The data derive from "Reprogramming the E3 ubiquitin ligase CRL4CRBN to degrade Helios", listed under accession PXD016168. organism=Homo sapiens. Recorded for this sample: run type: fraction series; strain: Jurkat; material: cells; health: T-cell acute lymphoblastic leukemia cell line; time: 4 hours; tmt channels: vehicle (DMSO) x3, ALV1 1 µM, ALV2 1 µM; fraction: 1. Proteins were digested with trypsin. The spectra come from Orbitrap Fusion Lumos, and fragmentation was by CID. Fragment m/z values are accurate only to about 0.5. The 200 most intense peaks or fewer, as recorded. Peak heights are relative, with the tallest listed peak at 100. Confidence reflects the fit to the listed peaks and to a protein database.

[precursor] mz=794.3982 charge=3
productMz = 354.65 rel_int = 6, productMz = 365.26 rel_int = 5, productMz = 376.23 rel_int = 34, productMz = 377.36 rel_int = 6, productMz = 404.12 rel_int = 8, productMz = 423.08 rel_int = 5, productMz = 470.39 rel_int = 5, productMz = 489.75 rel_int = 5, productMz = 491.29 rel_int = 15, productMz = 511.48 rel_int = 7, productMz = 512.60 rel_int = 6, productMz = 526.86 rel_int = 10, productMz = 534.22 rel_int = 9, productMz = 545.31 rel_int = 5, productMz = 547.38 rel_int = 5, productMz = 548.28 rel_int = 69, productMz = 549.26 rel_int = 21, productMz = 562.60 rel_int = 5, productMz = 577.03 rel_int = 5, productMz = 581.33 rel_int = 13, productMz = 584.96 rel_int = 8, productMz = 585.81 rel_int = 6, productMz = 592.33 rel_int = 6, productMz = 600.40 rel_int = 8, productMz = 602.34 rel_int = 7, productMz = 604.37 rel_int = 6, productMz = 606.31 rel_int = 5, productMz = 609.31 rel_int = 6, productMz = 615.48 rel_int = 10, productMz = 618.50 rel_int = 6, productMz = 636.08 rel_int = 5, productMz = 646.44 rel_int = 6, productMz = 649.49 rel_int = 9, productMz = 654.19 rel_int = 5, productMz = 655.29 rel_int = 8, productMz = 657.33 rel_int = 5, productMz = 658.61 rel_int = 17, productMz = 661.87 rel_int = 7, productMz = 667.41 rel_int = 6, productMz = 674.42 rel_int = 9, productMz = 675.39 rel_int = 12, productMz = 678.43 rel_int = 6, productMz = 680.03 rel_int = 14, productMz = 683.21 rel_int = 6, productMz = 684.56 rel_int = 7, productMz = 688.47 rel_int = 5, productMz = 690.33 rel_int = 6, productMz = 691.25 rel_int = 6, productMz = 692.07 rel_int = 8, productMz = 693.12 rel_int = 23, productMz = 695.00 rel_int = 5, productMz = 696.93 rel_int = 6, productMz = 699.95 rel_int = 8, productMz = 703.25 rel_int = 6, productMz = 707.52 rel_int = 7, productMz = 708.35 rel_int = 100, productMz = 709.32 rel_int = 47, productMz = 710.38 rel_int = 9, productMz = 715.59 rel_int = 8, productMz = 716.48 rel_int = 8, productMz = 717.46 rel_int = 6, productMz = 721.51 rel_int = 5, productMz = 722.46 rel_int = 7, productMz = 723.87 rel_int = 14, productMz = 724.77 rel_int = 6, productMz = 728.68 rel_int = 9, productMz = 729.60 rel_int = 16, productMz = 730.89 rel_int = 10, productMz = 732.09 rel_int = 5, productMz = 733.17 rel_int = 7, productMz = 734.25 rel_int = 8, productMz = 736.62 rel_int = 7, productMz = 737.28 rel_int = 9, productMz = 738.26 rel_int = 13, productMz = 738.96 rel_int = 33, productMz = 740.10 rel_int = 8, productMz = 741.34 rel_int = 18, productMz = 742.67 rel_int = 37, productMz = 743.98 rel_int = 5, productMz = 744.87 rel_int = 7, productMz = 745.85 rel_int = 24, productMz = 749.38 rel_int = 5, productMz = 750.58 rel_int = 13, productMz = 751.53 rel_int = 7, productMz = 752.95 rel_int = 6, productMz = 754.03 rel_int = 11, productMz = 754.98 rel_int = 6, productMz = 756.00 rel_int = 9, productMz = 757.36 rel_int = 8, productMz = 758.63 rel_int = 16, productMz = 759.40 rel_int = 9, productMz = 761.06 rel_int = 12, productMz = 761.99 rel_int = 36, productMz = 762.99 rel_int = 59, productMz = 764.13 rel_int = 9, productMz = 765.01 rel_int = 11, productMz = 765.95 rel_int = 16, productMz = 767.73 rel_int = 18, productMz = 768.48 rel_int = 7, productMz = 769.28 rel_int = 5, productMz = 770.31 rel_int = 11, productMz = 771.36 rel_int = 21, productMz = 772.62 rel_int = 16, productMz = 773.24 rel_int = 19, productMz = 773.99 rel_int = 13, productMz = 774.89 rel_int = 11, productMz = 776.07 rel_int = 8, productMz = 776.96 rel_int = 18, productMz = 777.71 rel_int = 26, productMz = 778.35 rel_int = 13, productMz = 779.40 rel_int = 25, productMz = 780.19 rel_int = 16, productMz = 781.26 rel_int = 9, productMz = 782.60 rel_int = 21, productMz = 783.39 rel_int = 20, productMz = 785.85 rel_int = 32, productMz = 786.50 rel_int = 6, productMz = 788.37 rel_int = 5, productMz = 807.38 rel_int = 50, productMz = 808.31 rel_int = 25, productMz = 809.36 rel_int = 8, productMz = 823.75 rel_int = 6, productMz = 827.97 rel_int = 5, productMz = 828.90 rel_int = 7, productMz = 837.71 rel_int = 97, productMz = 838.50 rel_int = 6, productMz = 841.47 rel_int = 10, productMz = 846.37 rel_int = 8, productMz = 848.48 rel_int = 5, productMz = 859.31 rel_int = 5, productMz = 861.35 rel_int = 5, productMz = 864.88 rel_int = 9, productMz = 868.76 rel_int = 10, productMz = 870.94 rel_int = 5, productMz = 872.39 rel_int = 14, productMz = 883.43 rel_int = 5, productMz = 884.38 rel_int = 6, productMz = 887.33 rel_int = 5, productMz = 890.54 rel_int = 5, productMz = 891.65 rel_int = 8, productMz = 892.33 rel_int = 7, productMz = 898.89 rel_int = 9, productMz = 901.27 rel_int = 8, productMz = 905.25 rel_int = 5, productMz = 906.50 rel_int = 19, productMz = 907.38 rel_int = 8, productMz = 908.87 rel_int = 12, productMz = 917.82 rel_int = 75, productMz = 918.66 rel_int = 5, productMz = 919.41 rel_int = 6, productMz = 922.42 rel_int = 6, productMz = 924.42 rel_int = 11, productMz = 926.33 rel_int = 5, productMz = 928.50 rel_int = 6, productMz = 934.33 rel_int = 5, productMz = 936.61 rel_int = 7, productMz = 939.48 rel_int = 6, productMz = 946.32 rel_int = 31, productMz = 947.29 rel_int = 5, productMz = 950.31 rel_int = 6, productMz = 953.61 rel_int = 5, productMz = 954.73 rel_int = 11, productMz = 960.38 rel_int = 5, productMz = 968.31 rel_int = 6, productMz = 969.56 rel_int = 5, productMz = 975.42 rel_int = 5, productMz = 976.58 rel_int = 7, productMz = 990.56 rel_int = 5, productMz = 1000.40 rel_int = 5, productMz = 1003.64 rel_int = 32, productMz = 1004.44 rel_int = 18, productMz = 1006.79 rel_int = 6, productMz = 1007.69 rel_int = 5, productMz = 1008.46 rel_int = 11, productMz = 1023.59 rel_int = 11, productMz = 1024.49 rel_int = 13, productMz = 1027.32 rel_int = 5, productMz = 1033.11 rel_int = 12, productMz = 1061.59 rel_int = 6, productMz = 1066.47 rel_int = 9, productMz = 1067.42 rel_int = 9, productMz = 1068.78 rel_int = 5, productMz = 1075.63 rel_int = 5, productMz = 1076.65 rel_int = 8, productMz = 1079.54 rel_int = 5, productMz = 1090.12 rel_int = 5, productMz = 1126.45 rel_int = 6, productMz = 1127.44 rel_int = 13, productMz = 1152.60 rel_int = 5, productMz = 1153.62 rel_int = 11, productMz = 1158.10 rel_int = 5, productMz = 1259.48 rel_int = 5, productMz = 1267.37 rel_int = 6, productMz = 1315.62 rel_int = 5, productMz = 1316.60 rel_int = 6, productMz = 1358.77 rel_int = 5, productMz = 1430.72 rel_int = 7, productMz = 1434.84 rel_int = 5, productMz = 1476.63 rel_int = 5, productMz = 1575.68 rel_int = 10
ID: TDVQRPQVVEYC[Carbamidomethyl]VVC[Carbamidomethyl]GDK[TMT6plex]
Estimated probability: 0.99
Alternatives: none
Precursor error: +0.4 ppm | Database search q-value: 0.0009 | Protein match: Nuclear receptor subfamily 2 group C member 2 (NR2C2, P49116) | Residues: 106-123 | Measured neutral mass: 2380.173 Da | Order taken from the database: T1-V8
Ions assigned: y1 376.23 | y1 isotope 377.36 | y2 491.29 | y3 548.28 | y3 isotope 549.26 | y8 2+ 615.48 | b11-H2O 2+ 649.49 | b11 2+ 658.61 | y9 2+ 680.03 | y4-H2O 690.33 | y4 708.35 | y4 isotope 709.32 | y10 2+ or b12-H2O 2+ 729.60 | b12 2+ 738.26 | y5 807.38 | b14 2+ 837.71 | y6 906.50 | y6 isotope 907.38 | b15 2+ 917.82 | b8 924.42 | b16 2+ 946.32 | b17 2+ 1003.64 | b9 1023.59 | y7 1066.47 | b10 1152.60 | b11 1315.62